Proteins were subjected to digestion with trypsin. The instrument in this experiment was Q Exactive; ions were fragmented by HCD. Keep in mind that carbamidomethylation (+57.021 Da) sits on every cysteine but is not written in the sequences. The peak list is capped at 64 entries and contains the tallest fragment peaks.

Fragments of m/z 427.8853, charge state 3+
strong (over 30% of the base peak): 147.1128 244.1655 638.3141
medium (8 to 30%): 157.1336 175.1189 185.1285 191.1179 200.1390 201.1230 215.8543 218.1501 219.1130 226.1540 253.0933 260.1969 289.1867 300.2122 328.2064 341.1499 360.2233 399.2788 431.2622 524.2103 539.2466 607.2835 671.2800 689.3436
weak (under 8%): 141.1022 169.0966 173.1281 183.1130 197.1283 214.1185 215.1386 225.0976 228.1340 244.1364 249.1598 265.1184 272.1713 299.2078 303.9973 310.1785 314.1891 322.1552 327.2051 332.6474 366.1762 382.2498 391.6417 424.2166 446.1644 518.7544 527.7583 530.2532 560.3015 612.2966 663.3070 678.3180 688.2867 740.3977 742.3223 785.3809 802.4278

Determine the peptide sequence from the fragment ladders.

The precursor at m/z 427.8853, charge 3+, has a neutral mass of 1280.634 Da.

y ions in order from the C-terminus, measured from water plus a proton (19.018):
y1 147.1128: +128.0950 = K
y2 218.1501: +71.0373 = A
y3 289.1867: +71.0366 = A
y4 360.2233: +71.0366 = A
y5 431.2622: +71.0389 = A
y6 560.3015: +129.0393 = E
y7 689.3436: +129.0421 = E
y8 802.4278: +113.0842 = L/I
Final y -> MH+: 479.21 = residues left unassigned

What the steps support is {479.21}LEEAAAAK; they leave the rest open. Mass does not tell L from I, so L stands for either.

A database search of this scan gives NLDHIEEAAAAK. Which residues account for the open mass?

The gap of 479.21 is NLDH, calculated 479.213.
Whole peptide: calculated 1280.636 Da, measured 1280.634.

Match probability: 99%
Assignments: y1 (147.1128) | y2 (218.1501) | y3 (289.1867) | y4 (360.2233) | y5 (431.2622) | y6 (560.3015) | y7 (689.3436) | y8 (802.4278) | y10^2 (527.7583) | b2 (228.1340) | y2-NH3 (201.1230) | y10-H2O^2 (518.7544) | a2 (200.1390) | internal AAA (214.1185) | internal LDH (366.1762)
Apparently also in the isolation window: AFVDNYK (2+, m/z 428.71): b2 (219.1130) | y3 (424.2166) | y4 (539.2466) | y5 (638.3141) | y6 (785.3809)